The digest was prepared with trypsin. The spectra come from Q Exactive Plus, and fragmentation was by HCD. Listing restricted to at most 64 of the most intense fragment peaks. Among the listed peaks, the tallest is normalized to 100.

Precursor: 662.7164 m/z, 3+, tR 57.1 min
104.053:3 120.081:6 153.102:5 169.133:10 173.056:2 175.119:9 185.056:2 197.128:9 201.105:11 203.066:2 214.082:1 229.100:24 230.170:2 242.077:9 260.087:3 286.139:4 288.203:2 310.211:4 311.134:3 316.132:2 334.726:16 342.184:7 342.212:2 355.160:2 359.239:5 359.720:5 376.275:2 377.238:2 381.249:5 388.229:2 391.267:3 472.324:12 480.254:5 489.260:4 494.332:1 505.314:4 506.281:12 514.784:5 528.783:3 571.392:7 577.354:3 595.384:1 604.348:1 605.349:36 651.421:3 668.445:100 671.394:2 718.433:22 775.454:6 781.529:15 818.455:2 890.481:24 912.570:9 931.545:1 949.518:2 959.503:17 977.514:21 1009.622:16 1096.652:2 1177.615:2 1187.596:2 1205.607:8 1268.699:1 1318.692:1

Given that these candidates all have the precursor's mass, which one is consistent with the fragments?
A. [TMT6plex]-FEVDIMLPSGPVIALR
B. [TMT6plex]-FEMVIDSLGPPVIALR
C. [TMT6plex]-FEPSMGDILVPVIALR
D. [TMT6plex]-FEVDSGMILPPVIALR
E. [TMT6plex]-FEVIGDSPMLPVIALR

E; [TMT6plex]-FEVIGDSPMLPVIALR.

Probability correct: 0.99
Peak assignments:
ion	m/z
y1	175.119
y2	288.203
y3	359.239
y4	472.324
y5	571.392
y6	668.445
y6++	334.726
y7	781.529
y7++	391.267
y8	912.570
y9	1009.622
y9++	505.314
y10	1096.652
y12	1268.699
b1	377.238
b2	506.281
b3	605.349
b4	718.433
b5	775.454
b6	890.481
b7	977.514
b9	1205.607
b10	1318.692
y3-NH3	342.212
y6-NH3	651.421
b7-H2O	959.503
b9-H2O	1187.596
a3	577.354
a7	949.518
a9	1177.615
int. PV-CO	169.133
int. GD	173.056
int. DS-H2O	185.056
int. PV	197.128
int. PM-CO	201.105
int. DS	203.066
int. PM	229.100
int. GDS-H2O	242.077
int. GDS	260.087
int. IGD	286.139
int. LPV	310.211
int. SPM	316.132
int. PML	342.184
int. PVIA	381.249
int. PVIAL	494.332
imm M	104.053
imm F	120.081
whole tag	230.170